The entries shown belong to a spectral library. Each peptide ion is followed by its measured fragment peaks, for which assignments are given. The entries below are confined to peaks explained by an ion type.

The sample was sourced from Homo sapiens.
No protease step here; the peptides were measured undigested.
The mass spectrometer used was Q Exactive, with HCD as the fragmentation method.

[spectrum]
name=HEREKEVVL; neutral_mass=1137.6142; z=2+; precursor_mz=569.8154
     mass    I(rel)       ion
-----------------------------
   84.043         5 E-H2O immonium
   84.080        14 K-NH3 immonium
   86.095        16 L/I immonium
  110.069        16 H immonium
  132.100         7        y1
  231.171         9        y2
  267.108         5        b2
  396.191         4  b6-H2O^2
  405.200         6      b6^2
  454.734        51      b7^2
  504.268       100      b8^2
  560.801        12   p-H2O^2
  680.347         4        b5
  809.388         8        b6
  908.461        12        b7
Match confidence: almost certain

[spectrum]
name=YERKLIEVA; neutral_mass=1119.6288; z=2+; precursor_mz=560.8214
     mass    I(rel)       ion
-----------------------------
   84.045        11 E-H2O immonium
   84.081        28 K-NH3 immonium
   86.097       100 L/I immonium
   90.055         6        y1
  102.055        14 E immonium
  136.076        34 Y immonium
  189.123        18        y2
  265.119        12        a2
  293.113         7        b2
  466.763        23      b7^2
  516.298        27      b8^2
  690.393         9        b5
  803.482        15        b6
  932.523        21        b7
Match confidence: highly likely

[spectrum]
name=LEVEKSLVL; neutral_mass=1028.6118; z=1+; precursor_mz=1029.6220
     mass    I(rel)       ion
-----------------------------
   72.081         8 V immonium
   84.081        21 K-NH3 immonium
   86.097        14 L/I immonium
  229.119        10 EV internal
  240.134        18 EK-H2O internal
  243.134        20        b2
  258.145        13 EK internal
  300.191         4 SLV internal
  342.202        17        b3
  357.213        13 VEK internal
  428.289        15 KSLV internal
  443.251         8        a4
  471.245        31        b4
  559.381        19        y5
  599.341        24        b5
  668.359        15    b6-H2O
  686.371        43        b6
  688.425         8        y6
  771.463        10        a7
  781.445        43    b7-H2O
  787.497         5        y7
  799.455        56        b7
  870.532        13        a8
  880.517        15    b8-H2O
  898.525       100        b8
Match confidence: almost certain

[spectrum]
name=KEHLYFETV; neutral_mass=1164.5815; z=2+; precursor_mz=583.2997
     mass    I(rel)       ion
-----------------------------
   84.045         8 E-H2O immonium
   84.081        14 K-NH3 immonium
   86.097        50 L/I immonium
  102.055        12 E immonium
  110.072        15 H immonium
  118.087        18        y1
  120.081        43 F immonium
  136.076       100 Y immonium
  201.123        11    y2-H2O
  203.103         7 ET-CO internal
  219.134        28        y2
  231.097        10 ET internal
  249.124         7 FE-CO internal
  267.108         6 EH internal
  277.118         7 FE internal
  283.144        36 YF-CO internal
  311.140         6 YF internal
  395.205         6        b3
  474.235         9      b7^2
  508.291         9        b4
  515.753         5  b8-H2O^2
  524.759        10      b8^2
  574.295         9   p-H2O^2
  671.351         9        b5
  818.420         6        b6
  947.462        16        b7
Match confidence: almost certain

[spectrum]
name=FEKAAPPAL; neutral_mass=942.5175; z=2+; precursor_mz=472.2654
     mass    I(rel)       ion
-----------------------------
   70.066        57 P immonium
   84.045         9 E-H2O immonium
   84.081         7 K-NH3 immonium
   86.097       100 L/I immonium
  102.055        14 E immonium
  120.081        31 F immonium
  132.102        54        y1
  203.138        10        y2
  240.134         7 AAP internal
  249.123         7        a2
  300.192        11        y3
  322.674        30      b6^2
  371.196        13      b7^2
  397.244        27        y4
  547.288        16        b5
  644.340        23        b6
  812.432        19        b8
Match confidence: highly likely